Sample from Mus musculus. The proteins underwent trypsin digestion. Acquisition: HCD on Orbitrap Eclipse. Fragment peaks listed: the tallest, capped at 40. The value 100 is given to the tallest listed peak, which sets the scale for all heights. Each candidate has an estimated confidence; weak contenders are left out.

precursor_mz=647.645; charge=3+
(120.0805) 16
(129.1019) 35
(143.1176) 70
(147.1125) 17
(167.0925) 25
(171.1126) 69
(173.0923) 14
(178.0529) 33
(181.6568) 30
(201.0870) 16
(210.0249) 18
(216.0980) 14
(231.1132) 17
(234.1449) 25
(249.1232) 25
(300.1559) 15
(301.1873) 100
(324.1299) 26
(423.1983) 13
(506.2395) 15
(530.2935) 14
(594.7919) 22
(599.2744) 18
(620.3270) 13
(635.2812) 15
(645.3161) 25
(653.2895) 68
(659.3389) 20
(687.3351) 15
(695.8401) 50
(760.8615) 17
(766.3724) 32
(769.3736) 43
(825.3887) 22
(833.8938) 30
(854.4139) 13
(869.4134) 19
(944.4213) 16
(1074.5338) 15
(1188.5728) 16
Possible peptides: {"[Carbamidomethyl]-HEVTEISNTDVETQPGK": 0.45, "H[Carbamidomethyl]EVTEISNTDVETQPGK": 0.15, "HE[Carbamidomethyl]VTEISNTDVETQPGK": 0.10}
Observed mass: 1939.913 Da
Labelled peaks for the leading candidate:
(120.0805) 16 (n/a)
(129.1019) 35 (y1-H2O+)
(143.1176) 70 (n/a)
(147.1125) 17 (y1+)
(167.0925) 25 (a1+)
(171.1126) 69 (n/a)
(173.0923) 14 (n/a)
(178.0529) 33 (n/a)
(181.6568) 30 (n/a)
(201.0870) 16 (n/a)
(210.0249) 18 (n/a)
(216.0980) 14 (n/a)
(231.1132) 17 (n/a)
(234.1449) 25 (n/a)
(249.1232) 25 (n/a)
(300.1559) 15 (n/a)
(301.1873) 100 (y3+)
(324.1299) 26 (b2+)
(423.1983) 13 (b3+)
(506.2395) 15 (b4-H2O+)
(530.2935) 14 (y5+)
(594.7919) 22 (n/a)
(599.2744) 18 (n/a)
(620.3270) 13 (n/a)
(635.2812) 15 (b5-H2O+)
(645.3161) 25 (n/a)
(653.2895) 68 (b5+)
(659.3389) 20 (y6+)
(687.3351) 15 (n/a)
(695.8401) 50 (n/a)
(760.8615) 17 (n/a)
(766.3724) 32 (b6+)
(769.3736) 43 (n/a)
(825.3887) 22 (n/a)
(833.8938) 30 (n/a)
(854.4139) 13 (n/a)
(869.4134) 19 (n/a)
(944.4213) 16 (n/a)
(1074.5338) 15 (n/a)
(1188.5728) 16 (n/a)